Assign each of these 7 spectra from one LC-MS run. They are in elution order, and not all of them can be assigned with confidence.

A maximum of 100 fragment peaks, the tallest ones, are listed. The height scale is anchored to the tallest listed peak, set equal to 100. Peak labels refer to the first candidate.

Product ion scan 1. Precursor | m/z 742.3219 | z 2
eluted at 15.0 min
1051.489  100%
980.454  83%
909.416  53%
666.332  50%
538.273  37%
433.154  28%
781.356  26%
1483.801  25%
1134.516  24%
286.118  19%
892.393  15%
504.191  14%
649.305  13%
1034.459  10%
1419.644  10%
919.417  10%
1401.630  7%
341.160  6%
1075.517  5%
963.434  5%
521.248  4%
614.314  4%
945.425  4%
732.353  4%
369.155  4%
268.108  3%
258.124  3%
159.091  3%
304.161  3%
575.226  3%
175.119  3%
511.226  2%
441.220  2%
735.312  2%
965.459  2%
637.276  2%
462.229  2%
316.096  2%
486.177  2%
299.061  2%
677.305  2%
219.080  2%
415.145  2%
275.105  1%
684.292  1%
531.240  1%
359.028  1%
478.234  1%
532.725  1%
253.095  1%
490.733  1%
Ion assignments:
159.09  Imm-W
175.12  y1
219.08  internal M[+15.9949]A
258.12  a2
268.11  b2-H2O
286.12  b2
304.16  y2
369.16  b3-CH4SO
415.15  b3-H2O
433.15  b3
441.22  y3
486.18  b4-H2O
490.73  y8++
504.19  b4
511.23  b5-CH4SO
521.25  y4-NH3
538.27  y4
575.23  b5
649.31  y5-NH3
666.33  y5
684.29  y11-NH3++
781.36  y6
892.39  y7-NH3
909.42  y7
963.43  y8-NH3
980.45  y8
1034.46  y9-NH3
1051.49  y9
Peptide matches: {"[+27.9949]-AWM[+15.9949]AAQDQPHER": "85%", "something else": "15%"}
Modified residues: formylation on the N-terminus and oxidation on M3; Theoretical neutral mass: 1482.6310 Da; Matched intensity: 80%; Species: Chlamydomonas reinhardtii; Precursor neutral mass: 1482.629 Da

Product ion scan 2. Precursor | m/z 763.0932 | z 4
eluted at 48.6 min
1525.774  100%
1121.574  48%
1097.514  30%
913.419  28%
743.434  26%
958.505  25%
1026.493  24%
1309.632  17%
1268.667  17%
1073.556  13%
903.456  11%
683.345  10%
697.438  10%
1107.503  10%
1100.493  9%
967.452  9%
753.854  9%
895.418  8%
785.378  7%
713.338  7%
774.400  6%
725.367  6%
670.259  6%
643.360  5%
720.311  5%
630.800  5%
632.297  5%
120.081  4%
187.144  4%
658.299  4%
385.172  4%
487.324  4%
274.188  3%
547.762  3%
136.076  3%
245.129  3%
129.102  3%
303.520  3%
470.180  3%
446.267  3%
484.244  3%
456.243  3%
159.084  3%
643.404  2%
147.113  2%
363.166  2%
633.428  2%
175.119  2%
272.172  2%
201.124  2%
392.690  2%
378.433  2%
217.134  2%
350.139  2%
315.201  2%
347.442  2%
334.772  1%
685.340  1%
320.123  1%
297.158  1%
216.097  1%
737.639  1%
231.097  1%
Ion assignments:
120.08  Imm-F
129.10  y1-H2O
136.08  Imm-Y
147.11  y1
315.20  y3
320.12  b3
392.69  y7++
630.80  y11++
713.34  y6
895.42  y8-H2O
913.42  y8
1026.49  y9
Peptide matches: {"GDFTNM[+15.9949]PFKENTFDGAYAIEATC[+57.0215]HAPK as its M+1 isotope": "85%", "something else": "15%"}
Modified residues: oxidation on M6 and carbamidomethylation on C23; Theoretical neutral mass: 3047.3430 Da; Matched intensity: 16%; Species: Chlamydomonas reinhardtii; Precursor neutral mass: 3048.344 Da (M+1 peak)

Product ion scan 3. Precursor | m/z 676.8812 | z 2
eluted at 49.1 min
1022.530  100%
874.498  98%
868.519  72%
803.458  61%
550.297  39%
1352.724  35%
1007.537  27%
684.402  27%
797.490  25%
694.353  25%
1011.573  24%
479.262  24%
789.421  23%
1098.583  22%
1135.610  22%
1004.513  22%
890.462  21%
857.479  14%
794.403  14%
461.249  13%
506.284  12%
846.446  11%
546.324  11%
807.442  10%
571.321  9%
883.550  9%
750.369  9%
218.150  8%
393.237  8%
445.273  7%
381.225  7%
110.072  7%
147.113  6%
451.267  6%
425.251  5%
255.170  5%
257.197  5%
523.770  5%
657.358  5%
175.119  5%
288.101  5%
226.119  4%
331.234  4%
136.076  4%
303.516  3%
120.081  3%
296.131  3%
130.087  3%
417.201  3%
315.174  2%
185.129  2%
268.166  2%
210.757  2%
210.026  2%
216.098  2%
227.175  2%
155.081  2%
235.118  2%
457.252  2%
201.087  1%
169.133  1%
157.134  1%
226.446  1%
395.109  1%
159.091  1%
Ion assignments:
110.07  Imm-H
130.09  y1-NH3
147.11  y1
157.13  internal LA-CO
185.13  internal LA
216.10  internal TN
218.15  y2
227.18  a2
255.17  b2
331.23  y3
445.27  y4
451.27  a4
461.25  b4-H2O
479.26  b4
506.28  y10++
546.32  y5
550.30  b5
694.35  b7
789.42  b8-H2O
803.46  y8
807.44  b8
857.48  y9-NH3
874.50  y9
890.46  b9-H2O
1004.51  b10-H2O
1022.53  b10
1098.58  y11
1135.61  b11
Peptide matches: {"[+27.9949]-LISHAGSLTNLAK": "90%"}
Modified residues: formylation on the N-terminus; Theoretical neutral mass: 1351.7460 Da; Matched intensity: 62%; Species: Chlamydomonas reinhardtii; Precursor neutral mass: 1351.748 Da

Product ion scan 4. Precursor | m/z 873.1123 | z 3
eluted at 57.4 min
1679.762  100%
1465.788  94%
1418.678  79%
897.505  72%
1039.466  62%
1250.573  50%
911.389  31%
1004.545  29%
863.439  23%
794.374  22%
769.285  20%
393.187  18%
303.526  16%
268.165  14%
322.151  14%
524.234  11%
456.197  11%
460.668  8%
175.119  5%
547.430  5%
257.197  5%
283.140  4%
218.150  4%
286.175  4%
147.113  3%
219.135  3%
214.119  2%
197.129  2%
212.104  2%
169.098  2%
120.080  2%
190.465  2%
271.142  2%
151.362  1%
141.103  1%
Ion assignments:
147.11  y1
214.12  internal AAA
218.15  y2
271.14  internal AAQ
322.15  b3
393.19  b4
456.20  b10++
524.23  b5
897.51  y10
911.39  b10
1465.79  y15
Peptide matches: {"[+27.9949]-GVHAMGGMAAQIPIKDDPAANAAALAK": "40%", "something else": "60%"}
Precursor neutral mass: 2616.315 Da

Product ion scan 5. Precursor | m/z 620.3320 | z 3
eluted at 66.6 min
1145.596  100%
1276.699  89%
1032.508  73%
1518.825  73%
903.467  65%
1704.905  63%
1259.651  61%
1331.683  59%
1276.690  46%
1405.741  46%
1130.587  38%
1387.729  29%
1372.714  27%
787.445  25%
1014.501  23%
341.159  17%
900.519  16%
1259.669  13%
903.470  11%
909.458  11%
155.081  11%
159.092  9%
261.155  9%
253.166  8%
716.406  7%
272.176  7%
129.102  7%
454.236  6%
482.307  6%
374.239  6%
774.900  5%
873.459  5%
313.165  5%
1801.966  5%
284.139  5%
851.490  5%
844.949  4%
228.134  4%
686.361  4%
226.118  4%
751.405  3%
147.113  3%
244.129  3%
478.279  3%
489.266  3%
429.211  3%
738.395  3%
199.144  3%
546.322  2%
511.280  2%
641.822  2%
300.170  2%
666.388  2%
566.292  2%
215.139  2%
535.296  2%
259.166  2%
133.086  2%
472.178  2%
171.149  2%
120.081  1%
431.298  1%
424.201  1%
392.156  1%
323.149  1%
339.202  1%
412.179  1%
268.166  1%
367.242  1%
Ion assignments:
129.10  y1-H2O
147.11  y1
155.08  b2
159.09  Imm-W
244.13  y2-NH3
261.16  y2
313.17  a3
323.15  b3-H2O
341.16  b3
367.24  internal PLR
374.24  y3
429.21  internal WLE
489.27  y4
751.41  y14-NH3++
1259.67  y12-NH3
1276.70  y12
1387.73  y13-H2O
1405.74  y13
1518.83  y14
1704.91  y15
1801.97  y16
Peptide matches: {"GPWLEPLRGPN[-17.0265]GLDLNK": "65%", "something else": "35%"}
Precursor neutral mass: 1857.974 Da

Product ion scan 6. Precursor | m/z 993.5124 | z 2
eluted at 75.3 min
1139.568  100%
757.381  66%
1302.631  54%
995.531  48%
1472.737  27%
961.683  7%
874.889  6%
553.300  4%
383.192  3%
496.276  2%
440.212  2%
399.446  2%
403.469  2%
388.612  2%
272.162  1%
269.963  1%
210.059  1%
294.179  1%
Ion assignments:
272.16  b3
383.19  b4-H2O
496.28  b5-H2O
553.30  b6-H2O
757.38  y7
1139.57  y11
1302.63  y12
1472.74  y14
Peptide matches: {"SIAELGIYPAVDPLD[-18.0106]STSR": "20%", "SIAELGIYPAVDPLDSTS[-18.0106]R": "5%", "SIAELGIYPAVDPLDS[-18.0106]TSR": "5%", "something else": "70%"}
Localization is not certain.
Precursor neutral mass: 1985.010 Da

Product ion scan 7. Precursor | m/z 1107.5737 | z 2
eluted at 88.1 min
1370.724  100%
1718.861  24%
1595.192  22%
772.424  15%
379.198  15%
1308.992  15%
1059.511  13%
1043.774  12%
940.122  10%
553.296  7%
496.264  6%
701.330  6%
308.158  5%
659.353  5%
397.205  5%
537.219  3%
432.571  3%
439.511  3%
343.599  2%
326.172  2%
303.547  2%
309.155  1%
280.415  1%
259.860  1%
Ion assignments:
308.16  b3-H2O
326.17  b3
379.20  b4-H2O
397.21  b4
553.30  b6
659.35  y6
772.42  y7
1370.72  y13
1718.86  y16
Peptide matches: {"[+27.9949]-IPSAVGYQPTLATDLGGLQER": "40%", "something else": "60%"}
Precursor neutral mass: 2213.133 Da

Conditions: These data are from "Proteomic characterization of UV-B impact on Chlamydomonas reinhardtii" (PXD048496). The origin of the sample is Chlamydomonas reinhardtii. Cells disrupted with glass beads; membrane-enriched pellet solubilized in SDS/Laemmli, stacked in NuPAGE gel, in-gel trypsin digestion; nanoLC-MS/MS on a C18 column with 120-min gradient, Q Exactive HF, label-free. Sample conditions: material: cells, membrane-enriched pellet; treatment: control (UV-B blocked); time: 16 h; medium: High Salt Medium. The proteins underwent trypsin digestion. Instrument: Q Exactive HF.